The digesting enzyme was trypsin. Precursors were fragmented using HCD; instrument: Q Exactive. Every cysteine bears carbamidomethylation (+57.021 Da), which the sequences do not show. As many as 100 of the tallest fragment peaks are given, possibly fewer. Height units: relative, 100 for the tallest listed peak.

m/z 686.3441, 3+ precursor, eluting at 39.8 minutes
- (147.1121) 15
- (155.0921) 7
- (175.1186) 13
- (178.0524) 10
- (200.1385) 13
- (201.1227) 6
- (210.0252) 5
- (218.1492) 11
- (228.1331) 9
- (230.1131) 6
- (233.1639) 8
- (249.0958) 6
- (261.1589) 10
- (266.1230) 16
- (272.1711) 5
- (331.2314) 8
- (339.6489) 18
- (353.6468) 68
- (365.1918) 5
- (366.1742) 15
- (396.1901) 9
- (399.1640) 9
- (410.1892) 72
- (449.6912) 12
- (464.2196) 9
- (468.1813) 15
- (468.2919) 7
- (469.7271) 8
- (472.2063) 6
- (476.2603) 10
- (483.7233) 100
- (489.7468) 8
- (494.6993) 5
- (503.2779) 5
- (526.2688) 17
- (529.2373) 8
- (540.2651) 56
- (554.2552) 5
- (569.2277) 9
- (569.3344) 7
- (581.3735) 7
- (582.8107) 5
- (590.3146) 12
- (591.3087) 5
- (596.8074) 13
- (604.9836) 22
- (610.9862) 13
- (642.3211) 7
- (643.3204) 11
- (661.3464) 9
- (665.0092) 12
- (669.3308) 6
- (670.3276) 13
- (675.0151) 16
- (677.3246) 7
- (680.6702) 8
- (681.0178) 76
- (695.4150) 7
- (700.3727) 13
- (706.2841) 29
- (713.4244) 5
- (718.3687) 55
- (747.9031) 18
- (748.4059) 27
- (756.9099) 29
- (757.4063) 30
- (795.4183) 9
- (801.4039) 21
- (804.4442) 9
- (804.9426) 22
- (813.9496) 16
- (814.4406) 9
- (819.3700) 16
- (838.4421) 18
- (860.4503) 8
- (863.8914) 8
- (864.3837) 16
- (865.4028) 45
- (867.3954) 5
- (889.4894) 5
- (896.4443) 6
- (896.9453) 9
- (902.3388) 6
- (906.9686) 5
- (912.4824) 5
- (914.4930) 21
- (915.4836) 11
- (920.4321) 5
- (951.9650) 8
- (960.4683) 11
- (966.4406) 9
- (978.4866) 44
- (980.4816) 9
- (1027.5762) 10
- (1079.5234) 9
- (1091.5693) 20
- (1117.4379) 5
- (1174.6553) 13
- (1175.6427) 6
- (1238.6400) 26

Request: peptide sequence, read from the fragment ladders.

The precursor, m/z 686.3441 with charge state 3+, has neutral mass 2056.010 Da.

From the C-terminus, the y series, with water plus one proton (19.018) as its origin:
y1 147.1121: +128.0943 = K
y2 218.1492: +71.0371 = A
y3 331.2314: +113.0822 = L/I
y5 503.2779: +172.0465 = a gap that could be D + G
y6 590.3146: +87.0367 = S
y7 661.3464: +71.0318 = A
y8 718.3687: +57.0223 = G
y9 865.4028: +147.0341 = M(+15.99)
y10 978.4866: +113.0838 = L/I
y11 1091.5693: +113.0827 = L/I
y12 1238.6400: +147.0707 = F
From the last y ion up to MH+: 818.38 = a gap of unknown composition

b ions, from the N-terminus, starting at a proton (1.007):
b2 266.1230: +265.1157 = a gap that could be H + Q
b4 468.1813: +202.0583 = a gap that could be A + M, or D + S
b5 569.2277: +101.0464 = T
b6 706.2841: +137.0564 = H
b7 819.3700: +113.0859 = L/I
b8 966.4406: +147.0706 = F
b9 1079.5234: +113.0828 = L/I

Result: <gap 265.1157><gap 202.0583>THLFLLM[Oxidation]GAS<gap 172.0465>LAK, incomplete where a mass is shown. Each L may be isoleucine.

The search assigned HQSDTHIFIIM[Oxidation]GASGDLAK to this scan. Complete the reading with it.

Gap 265.1157 -> HQ (265.117)
Gap 202.0583 -> SD (202.059)
Gap 172.0465 -> GD (172.048)
Calculated mass 2056.005 Da; observed 2056.010 Da.

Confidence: 99%
Peak assignments: 147.1121 [y1], 200.1385 [y2-H2O], 201.1227 [y2-NH3], 218.1492 [y2], 233.1639 [internal-IF-CO], 249.0958 [b2-NH3], 261.1589 [internal-IF], 266.1230 [b2], 331.2314 [y3], 353.6468 [b6(2+)], 410.1892 [b7(2+)], 468.1813 [b4], 483.7233 [b8(2+)], 489.7468 [y10(2+)], 503.2779 [y5], 540.2651 [b9(2+)], 569.2277 [b5], 590.3146 [y6], 596.8074 [b10(2+)], 661.3464 [y7], 665.0092 [precursor-CH4SO(3+)], 670.3276 [b11(2+)], 680.6702 [precursor-NH3(3+)], 706.2841 [b6], 718.3687 [y8], 795.4183 [y15(2+)], 801.4039 [y9-CH4SO], 819.3700 [b7], 863.8914 [b16(2+)], 865.4028 [y9], 896.4443 [y17(2+)], 896.9453 [y17(2+) iso1], 914.4930 [y10-CH4SO], 920.4321 [b17(2+)], 951.9650 [y18-NH3(2+)], 960.4683 [y18(2+)], 966.4406 [b8], 978.4866 [y10], 1027.5762 [y11-CH4SO], 1079.5234 [b9], 1091.5693 [y11], 1238.6400 [y12]